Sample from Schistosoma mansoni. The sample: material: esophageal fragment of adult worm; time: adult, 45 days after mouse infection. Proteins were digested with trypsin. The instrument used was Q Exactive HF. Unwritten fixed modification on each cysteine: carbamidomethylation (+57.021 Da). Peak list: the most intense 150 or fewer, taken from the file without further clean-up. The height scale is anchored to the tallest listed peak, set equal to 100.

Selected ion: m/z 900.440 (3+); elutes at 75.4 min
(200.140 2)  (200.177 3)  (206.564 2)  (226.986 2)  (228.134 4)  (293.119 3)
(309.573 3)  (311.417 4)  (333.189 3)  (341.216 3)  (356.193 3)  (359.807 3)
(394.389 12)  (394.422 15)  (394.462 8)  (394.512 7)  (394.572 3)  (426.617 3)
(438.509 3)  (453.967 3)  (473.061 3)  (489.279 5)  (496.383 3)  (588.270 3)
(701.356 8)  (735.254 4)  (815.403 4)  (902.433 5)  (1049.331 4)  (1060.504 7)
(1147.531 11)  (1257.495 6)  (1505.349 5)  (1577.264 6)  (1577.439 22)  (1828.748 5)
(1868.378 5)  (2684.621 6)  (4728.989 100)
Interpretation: GGLLDCMPVLPTNALSGTSNPDNLSR
Assignment confidence: good
Alternative assignments: nothing close
Matched intensity: 16%
Neutral mass: 2698.298 Da
Order not shown by the fragments: G1-L3, D5-L15, G17-T18, P21-D22, N23-R26
Identified fragments: 200.140 is a3 | 228.134 is b3 | 341.216 is b4 | 489.279 is y4 | 701.356 is y6 | 815.403 is y7 | 902.433 is y8 | 1060.504 is y10 | 1147.531 is y11